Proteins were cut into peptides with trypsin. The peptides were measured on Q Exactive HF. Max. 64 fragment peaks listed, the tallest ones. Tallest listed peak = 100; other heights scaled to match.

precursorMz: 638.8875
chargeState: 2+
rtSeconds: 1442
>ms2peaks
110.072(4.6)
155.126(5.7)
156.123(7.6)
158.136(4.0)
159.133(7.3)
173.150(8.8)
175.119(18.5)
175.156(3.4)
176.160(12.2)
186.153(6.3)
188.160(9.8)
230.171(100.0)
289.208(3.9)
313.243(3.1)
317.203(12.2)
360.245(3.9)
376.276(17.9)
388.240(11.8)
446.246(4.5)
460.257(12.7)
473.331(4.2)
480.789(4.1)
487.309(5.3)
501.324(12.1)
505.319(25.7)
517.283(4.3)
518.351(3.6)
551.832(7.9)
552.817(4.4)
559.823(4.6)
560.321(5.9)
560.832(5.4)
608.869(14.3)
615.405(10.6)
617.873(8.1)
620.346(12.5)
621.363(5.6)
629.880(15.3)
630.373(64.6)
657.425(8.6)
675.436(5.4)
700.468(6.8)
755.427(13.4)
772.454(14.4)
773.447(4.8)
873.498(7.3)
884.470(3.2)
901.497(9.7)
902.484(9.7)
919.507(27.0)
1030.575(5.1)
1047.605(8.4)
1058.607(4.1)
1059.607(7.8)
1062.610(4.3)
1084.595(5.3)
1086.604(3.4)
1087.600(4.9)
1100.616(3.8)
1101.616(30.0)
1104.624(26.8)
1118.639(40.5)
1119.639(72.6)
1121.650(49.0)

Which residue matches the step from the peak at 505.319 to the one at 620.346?
They sit 115.027 apart, and that matches aspartate (D) (residue mass 115.027).

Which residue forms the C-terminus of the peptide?
Lysine (K)

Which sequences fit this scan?
(+229.16)-SALRDEK(+229.16) (confident, 98%)

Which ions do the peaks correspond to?
230.171 cleaved tag | 289.208 a1 | 317.203 b1 | 360.245 a2 | 376.276 y1 | 388.240 b2 | 473.331 a3 | 480.789 y6²⁺ | 487.309 y2-H2O | 501.324 b3 | 505.319 y2 | 620.346 y3 | 629.880 precursor-H2O²⁺ | 630.373 precursor-NH3²⁺ | 657.425 b4 | 755.427 b5-NH3 | 772.454 b5 | 873.498 a6 | 884.470 b6-NH3 | 901.497 b6

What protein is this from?
Acyl-coenzyme A thioesterase 2, mitochondrial (Acot2, Q9QYR9), residues 77 to 83.

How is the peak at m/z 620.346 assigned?
At m/z 620.346: y3, corresponding to the last 3 residues (DEK), charge 1+.